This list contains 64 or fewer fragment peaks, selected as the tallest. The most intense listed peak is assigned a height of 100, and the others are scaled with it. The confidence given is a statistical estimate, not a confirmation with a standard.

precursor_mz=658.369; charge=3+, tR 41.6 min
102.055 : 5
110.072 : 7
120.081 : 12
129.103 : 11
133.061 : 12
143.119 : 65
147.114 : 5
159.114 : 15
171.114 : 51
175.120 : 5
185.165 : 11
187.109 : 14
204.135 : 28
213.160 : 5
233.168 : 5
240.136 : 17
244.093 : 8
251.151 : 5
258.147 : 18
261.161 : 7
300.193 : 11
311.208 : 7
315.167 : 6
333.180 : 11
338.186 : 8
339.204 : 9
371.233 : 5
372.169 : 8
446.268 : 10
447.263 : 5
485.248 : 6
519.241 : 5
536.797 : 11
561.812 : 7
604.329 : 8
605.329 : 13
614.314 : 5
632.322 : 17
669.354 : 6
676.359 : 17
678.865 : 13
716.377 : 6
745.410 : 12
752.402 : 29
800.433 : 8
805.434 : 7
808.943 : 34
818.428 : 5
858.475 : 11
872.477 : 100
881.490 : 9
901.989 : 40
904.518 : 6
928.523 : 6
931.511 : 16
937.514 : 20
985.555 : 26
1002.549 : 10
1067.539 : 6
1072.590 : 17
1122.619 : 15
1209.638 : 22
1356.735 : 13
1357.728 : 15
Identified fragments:
| m/z | ion |
|---|---|
| 872.48 | y8 |
| 143.12 | a2 |
| 171.11 | b2 |
| 901.99 | y16++ |
| 808.94 | y14++ |
| 752.40 | y13++ |
| 204.14 | y2 |
| 985.56 | y9 |
| 1209.64 | y11 |
| 937.51 | y17++ |
| 258.15 | b3 |
| 240.14 | b3-H2O |
| 676.36 | y6 |
| 1357.73 | y12 iso1 |
| 1122.62 | y10 |
| 187.11 | y2-NH3 |
| 1356.74 | y12 |
| 605.33 | y11++ |
| 678.87 | y12++ |
| 120.08 | imm F |
| 300.19 | int. SVL |
| 129.10 | y1-H2O |
| 333.18 | y3 |
| 185.17 | int. VL-CO |
| 858.48 | y15++ |
| 446.27 | y4 |
| 339.20 | b4-H2O |
| 800.43 | y14-NH3++ |
| 372.17 | int. FSH |
| 338.19 | int. SHL |
| 561.81 | y10++ |
| 110.07 | imm H |
| 261.16 | int. LF |
| 669.35 | int. PVTELE |
| 315.17 | y3-H2O |
| 519.24 | int. FFSH |
| 233.17 | int. LF-CO |
| 251.15 | int. HL |
| 371.23 | int. ASVL |
| 102.06 | imm E |
| 213.16 | int. VL |
| 147.11 | y1 |
| 447.26 | int. SVLF |
Suggested sequence: VASVLFFSHLPVTELEGK
Chance of being right: 0.99
Modified residues: none | Calculated mass: 1972.0670 Da | Explained intensity: 79% | Source protein: Chorismate dehydratase (mqnA, A0A1M6J657) | Position in protein: 80-97 | Residues whose order the peaks leave open: P11-V12, T13-E14

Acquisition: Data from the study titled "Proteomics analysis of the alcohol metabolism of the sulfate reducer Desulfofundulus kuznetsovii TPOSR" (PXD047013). Organism of origin: Desulfofundulus sp. TPOSR. Experimental condition: strain: TPOSR (DSM 110707); genome: GCF_011393055.1; material: cells; treatment: lactate (20 mM) as electron donor; time: mid-exponential phase. The digesting enzyme was trypsin. Setup: Orbitrap Exploris 480, HCD.